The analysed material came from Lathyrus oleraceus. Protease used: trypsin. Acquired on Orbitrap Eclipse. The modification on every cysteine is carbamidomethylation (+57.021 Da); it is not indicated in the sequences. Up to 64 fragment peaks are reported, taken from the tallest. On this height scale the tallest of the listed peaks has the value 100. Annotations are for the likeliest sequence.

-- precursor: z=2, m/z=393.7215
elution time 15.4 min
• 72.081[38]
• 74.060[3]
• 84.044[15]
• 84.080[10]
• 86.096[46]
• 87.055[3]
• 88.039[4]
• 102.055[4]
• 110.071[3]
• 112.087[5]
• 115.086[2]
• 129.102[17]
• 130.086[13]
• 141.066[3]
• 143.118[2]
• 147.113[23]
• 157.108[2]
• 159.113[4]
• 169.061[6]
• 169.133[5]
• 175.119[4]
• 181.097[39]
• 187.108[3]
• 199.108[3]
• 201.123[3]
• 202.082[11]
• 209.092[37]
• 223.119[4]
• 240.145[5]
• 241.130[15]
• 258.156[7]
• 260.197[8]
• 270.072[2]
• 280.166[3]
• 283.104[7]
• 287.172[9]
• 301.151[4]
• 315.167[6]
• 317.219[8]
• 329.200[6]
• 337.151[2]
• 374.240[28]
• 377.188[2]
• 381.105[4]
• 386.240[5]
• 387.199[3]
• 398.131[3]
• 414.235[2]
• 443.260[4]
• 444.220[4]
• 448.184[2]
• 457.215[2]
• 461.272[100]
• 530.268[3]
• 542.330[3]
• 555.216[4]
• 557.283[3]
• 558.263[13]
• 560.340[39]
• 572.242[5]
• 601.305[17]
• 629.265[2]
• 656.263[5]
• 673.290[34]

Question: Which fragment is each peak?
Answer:
147.11  y1
260.20  y2
317.22  y3
374.24  y4
461.27  y5
560.34  y6
329.20  y7(2+)
129.10  y1-H2O
130.09  y1-NH3
443.26  y5-H2O
542.33  y6-H2O
209.09  b2-H2O
102.06  a1
199.11  a2
159.11  internal VS-CO
187.11  internal VS
202.08  internal SGG
301.15  internal VSGG
315.17  internal SGGL
72.08  imm V
84.04  imm E-H2O
84.08  imm K-NH3
86.10  imm L/I

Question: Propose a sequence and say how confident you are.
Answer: EPVSGGLK
P(correct): 99%

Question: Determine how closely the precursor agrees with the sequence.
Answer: The theoretical value, m/z 393.7214, yields a relative error of +0.2 ppm.

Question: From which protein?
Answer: Uncharacterized protein (KIW84_066423, A0A9D5AB61, Pisum sativum), residues 108 to 115.

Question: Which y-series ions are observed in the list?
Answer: y1, y2, y3, y4, y5, y6 and y7.

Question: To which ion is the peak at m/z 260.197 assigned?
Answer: The identity of the m/z 260.197 peak is y2: the last 2 residues (LK), charge 1+.